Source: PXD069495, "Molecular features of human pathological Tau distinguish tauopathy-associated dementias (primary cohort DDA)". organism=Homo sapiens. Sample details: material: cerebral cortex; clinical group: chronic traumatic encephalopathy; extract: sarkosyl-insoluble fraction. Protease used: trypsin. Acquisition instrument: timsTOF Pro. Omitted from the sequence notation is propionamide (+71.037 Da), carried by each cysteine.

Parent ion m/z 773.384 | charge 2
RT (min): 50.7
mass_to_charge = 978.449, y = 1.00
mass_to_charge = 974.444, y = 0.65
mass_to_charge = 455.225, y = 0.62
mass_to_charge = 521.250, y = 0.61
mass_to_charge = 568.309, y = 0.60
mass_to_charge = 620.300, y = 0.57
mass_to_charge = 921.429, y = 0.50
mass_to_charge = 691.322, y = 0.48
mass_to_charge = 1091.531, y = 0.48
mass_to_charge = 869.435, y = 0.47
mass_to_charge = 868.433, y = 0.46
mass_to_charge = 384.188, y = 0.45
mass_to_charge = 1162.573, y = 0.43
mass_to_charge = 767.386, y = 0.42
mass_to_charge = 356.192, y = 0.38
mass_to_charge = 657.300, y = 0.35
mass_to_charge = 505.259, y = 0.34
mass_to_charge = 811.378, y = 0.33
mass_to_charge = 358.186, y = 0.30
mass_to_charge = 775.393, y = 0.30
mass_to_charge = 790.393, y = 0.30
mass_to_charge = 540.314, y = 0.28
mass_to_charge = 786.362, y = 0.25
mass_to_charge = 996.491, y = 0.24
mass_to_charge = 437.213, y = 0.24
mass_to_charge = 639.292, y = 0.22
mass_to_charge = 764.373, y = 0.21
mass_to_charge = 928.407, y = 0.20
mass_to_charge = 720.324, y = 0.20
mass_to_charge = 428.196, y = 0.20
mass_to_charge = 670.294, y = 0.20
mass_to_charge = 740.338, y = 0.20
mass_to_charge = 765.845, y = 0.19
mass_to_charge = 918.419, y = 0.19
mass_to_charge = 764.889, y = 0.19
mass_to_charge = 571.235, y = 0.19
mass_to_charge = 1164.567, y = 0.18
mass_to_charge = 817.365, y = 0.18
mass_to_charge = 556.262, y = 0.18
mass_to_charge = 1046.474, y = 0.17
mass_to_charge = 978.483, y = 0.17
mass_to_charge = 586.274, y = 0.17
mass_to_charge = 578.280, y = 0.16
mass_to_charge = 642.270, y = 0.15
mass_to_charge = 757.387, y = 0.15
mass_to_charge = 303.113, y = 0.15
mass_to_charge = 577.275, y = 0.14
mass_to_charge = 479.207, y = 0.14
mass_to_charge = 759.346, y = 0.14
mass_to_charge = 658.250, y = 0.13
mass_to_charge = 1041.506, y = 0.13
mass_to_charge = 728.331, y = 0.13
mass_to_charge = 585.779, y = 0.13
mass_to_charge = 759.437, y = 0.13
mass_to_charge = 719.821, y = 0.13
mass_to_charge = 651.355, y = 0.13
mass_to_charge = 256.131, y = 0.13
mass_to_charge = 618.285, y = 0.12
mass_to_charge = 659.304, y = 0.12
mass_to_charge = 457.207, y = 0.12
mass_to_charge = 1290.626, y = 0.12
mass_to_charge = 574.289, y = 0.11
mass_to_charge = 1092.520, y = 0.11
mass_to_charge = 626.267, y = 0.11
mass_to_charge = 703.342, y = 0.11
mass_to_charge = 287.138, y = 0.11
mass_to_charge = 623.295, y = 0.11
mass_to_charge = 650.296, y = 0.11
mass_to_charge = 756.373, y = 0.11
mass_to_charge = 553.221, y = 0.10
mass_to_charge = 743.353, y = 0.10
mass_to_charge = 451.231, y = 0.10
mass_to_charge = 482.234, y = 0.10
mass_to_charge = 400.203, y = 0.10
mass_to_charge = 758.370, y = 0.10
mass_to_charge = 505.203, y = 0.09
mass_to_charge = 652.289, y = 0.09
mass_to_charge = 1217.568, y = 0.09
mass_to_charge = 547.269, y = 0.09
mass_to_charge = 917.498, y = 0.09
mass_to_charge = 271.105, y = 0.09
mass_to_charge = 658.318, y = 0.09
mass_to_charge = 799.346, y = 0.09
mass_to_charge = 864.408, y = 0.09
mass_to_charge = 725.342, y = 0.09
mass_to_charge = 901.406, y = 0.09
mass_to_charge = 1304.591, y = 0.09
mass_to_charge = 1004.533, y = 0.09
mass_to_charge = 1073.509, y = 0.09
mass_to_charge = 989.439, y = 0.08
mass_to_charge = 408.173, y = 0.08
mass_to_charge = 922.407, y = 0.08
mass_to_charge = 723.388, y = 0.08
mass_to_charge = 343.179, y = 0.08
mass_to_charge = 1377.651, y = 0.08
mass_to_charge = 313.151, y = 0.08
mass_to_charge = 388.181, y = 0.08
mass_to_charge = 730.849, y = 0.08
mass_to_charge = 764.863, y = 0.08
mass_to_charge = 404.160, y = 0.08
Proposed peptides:
* PASGAALGMVADCGVR (near certain)
PTMs: only the fixed ones
Monoisotopic mass: 1544.7439 Da
Intensity explained: 34%
Backbone bonds with an ion: 10 of 15
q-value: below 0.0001
Precursor neutral mass: 1544.753 Da
Order not fixed by the main ion series: P1-A2, A11-D12, C13-R16
Annotated peaks: 505.259 [y4], 691.322 [y6], 790.393 [y7], 921.429 [y8], 978.449 [y9], 1091.531 [y10], 1162.573 [y11], 1290.626 [y13], 1377.651 [y14], 256.131 [b3], 313.151 [b4], 384.188 [b5], 455.225 [b6], 568.309 [b7], 756.373 [b9], 1041.506 [b12], 437.213 [b6-H2O], 356.192 [a5], 540.314 [a7], 764.373 [prec-H2O++], 764.863 [prec-NH3++]